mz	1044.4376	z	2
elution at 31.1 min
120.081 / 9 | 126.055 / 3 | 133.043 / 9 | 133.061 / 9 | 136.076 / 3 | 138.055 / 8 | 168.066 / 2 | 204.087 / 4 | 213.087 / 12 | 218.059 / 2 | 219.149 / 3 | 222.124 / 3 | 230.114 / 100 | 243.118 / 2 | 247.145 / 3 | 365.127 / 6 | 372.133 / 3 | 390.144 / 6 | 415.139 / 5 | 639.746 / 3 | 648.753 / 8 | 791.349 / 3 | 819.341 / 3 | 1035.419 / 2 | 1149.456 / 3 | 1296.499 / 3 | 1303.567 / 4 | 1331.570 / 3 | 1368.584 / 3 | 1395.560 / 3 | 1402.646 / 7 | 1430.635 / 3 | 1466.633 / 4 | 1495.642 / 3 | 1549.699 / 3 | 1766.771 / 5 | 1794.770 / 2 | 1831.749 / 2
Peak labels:
imm F	120.081
imm C(cam)	133.043
y1+	133.061
y2-NH3+	213.087
internal GC(+57.02)	218.059
internal VF-CO	219.149
y2+	230.114
internal VF	247.145
internal FGC(+57.02)	365.127
y3-H2O+	372.133
y3+	390.144
b3+	415.139
b11-H2O++	639.746
b11++	648.753
a7+	791.349
b7+	819.341
b9+	1035.419
b10+	1149.456
b11+	1296.499
b12-CH4SO+	1331.570
b12+	1395.560
b13-CH4SO+	1430.635
Top candidate: C(+39.99)RDLGSFSENM(+15.99)VVFGC(+57.02)PN (fair)

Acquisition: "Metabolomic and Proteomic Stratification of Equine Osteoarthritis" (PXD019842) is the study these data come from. Taxon: Equus caballus. Conditions of this sample: material: synovial fluid; extract: ProteoMiner depleted. The digestion used trypsin. MS instrument: Q Exactive.